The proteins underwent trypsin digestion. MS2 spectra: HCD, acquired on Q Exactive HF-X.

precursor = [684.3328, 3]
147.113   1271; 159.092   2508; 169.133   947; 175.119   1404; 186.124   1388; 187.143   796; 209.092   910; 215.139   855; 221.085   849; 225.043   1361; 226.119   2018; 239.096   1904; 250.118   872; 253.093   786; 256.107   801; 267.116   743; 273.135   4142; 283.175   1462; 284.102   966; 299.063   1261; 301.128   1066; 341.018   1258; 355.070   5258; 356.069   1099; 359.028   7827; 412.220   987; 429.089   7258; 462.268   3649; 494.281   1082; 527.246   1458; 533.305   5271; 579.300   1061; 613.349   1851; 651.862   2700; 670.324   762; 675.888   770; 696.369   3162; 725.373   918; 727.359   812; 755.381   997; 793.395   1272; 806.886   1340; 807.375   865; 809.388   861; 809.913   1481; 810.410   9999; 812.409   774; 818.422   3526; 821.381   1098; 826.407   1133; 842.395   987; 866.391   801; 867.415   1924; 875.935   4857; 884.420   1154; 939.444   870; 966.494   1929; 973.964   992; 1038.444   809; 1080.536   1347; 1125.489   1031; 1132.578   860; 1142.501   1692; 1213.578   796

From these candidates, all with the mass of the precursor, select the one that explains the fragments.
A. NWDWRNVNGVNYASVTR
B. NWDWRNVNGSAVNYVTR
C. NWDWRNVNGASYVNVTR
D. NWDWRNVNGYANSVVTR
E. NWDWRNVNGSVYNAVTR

Choice A (NWDWRNVNGVNYASVTR).

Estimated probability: 99%
Peak labels:
m/z 175.12: y1
m/z 462.27: y4
m/z 533.31: y5
m/z 696.37: y6
m/z 810.41: y7
m/z 966.49: y9
m/z 1080.54: y10
m/z 725.37: y13^2+
m/z 818.42: y14^2+
m/z 875.94: y15^2+
m/z 301.13: b2
m/z 1142.50: b9
m/z 793.40: y7-17
m/z 809.91: y14-17^2+
m/z 867.42: y15-17^2+
m/z 284.10: b2-17
m/z 1125.49: b9-17
m/z 273.14: a2
m/z 159.09: imm(W)